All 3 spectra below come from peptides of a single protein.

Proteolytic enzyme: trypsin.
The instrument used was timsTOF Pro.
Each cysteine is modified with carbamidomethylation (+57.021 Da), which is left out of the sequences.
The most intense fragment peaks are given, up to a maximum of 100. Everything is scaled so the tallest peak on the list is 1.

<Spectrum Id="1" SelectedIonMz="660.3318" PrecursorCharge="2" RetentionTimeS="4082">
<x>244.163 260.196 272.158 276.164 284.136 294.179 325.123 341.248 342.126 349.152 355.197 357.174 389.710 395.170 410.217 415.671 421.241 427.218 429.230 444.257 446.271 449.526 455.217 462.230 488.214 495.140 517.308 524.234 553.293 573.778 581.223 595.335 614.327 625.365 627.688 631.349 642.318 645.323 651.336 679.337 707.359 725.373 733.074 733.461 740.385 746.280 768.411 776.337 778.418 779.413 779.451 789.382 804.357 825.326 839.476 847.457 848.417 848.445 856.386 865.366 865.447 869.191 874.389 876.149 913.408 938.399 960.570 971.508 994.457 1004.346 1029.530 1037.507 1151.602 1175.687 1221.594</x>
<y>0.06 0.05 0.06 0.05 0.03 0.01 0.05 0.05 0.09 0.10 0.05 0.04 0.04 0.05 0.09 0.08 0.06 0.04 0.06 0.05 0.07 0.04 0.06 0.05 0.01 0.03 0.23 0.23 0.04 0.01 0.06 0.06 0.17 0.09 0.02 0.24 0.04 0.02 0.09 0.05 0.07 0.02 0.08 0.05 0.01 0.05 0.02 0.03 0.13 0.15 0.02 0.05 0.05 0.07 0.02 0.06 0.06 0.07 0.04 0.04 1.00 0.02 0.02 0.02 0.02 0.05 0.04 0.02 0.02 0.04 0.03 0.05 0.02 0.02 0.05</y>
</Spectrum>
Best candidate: (-17.03)-QTEISFNAGLTR
Confidence in the match: very strong
Could also be: -
Annotation:
y2 +TR 276.16
y4 +GL 446.27
y5 +A 517.31
y6 +N 631.35
y7 +F 778.42
y7^2 389.71
y8 +S 865.45
b3 +(-17.03)-QTE 342.13
b4 +I 455.22
b8 874.39
y6-NH3 614.33
y8-NH3 848.42
b5-H2O 524.23
b8-H2O 856.39
b9-H2O 913.41
a4 427.22
precursor-H2O^2 651.34
internal GLT 272.16
internal ISFN 462.23

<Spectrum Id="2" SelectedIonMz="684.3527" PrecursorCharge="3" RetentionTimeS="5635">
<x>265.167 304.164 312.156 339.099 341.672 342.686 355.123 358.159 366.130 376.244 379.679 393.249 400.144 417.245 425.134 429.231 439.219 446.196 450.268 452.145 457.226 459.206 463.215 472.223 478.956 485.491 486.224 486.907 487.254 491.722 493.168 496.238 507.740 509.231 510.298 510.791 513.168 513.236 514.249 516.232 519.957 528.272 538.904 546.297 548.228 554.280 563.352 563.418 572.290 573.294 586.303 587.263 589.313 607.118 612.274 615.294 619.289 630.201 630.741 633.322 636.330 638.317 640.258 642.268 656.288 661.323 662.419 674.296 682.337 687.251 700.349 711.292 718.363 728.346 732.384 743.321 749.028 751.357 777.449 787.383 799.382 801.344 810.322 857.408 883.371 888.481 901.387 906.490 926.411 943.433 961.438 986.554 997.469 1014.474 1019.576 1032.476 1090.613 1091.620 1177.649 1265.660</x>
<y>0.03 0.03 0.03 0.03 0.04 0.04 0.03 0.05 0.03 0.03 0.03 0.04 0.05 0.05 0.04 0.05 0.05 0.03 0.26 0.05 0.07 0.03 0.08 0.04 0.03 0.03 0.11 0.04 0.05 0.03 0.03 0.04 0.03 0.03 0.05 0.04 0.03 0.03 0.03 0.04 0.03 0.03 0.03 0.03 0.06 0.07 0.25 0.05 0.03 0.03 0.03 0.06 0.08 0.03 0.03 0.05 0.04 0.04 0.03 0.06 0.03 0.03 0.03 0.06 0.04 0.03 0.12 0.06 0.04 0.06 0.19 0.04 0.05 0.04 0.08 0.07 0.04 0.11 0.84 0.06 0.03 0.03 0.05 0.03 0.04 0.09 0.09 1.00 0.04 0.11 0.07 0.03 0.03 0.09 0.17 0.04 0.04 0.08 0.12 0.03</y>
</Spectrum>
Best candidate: ITIEDQSSSAIEDVLGFVK
Confidence in the match: very strong
Could also be: -
Annotation:
y3 +FVK 393.25
y4 +G 450.27
y5 +L 563.35
y6 +V 662.42
y7 +D 777.45
y8 +E 906.49
y9 +I 1019.58
y9^2 510.30
y10 +A 1090.61
y11 +S 1177.65
b5 572.29
b6 +Q 700.35
b7 +S 787.38
b9 +SS 961.44
b10 +A 1032.48
y8-H2O 888.48
b5-H2O 554.28
b6-H2O 682.34
b9-H2O 943.43
b10-H2O 1014.47
internal GFV 304.16
internal IED 358.16
internal VLGF 417.25
internal IEDV 457.23
internal TIED 459.21

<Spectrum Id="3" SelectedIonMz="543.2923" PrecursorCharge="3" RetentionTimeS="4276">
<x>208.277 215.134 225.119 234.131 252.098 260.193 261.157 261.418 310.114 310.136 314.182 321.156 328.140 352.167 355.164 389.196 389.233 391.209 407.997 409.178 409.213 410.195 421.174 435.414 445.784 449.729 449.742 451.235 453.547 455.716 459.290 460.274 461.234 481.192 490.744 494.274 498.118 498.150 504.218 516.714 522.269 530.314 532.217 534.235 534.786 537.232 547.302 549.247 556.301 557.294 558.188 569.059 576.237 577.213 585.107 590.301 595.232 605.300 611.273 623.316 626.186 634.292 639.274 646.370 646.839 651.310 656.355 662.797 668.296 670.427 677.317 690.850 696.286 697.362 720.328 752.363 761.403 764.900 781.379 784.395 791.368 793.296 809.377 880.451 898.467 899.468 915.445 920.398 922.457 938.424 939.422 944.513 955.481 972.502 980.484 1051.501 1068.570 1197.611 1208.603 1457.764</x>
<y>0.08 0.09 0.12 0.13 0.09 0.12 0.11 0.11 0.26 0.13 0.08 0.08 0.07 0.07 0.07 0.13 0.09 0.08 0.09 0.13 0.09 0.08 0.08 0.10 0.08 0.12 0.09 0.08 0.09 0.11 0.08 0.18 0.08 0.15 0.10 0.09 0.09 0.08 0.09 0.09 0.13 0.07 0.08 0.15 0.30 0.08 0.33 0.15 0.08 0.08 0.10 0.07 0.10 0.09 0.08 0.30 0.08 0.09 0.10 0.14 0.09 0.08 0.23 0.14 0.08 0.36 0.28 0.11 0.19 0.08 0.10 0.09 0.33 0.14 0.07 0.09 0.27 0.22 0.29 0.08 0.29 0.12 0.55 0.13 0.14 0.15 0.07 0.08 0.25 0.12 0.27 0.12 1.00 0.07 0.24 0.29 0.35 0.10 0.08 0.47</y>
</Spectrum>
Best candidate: VAFLEIGHDVSAELK
Confidence in the match: very strong
Could also be: -
Annotation:
y2 +LK 260.19
y3 +E 389.23
y4 +A 460.27
y5 +S 547.30
y6 +V 646.37
y7 +D 761.40
y8 +H 898.47
y8^2 449.73
y9 +G 955.48
y10 +I 1068.57
y10^2 534.79
y11 +E 1197.61
y13 +FL 1457.76
y14^2 +A 764.90
y8-H2O 880.45
y11-H2O^2 590.30
y12-H2O^2 646.84
internal GHD 310.11
internal GHDV 409.18
internal AFLE 461.23
y8 iso1 899.47

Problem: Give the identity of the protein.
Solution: Complement component C8 alpha chain (c8a, A0A6P6JSY5, Carassius auratus).

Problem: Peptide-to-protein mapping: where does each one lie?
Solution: QTEISFNAGLTR (258-269), VAFLEIGHDVSAELK (271-285), ITIEDQSSSAIEDVLGFVK (415-433).

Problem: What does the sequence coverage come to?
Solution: 46 of the 593 residues, or 8%.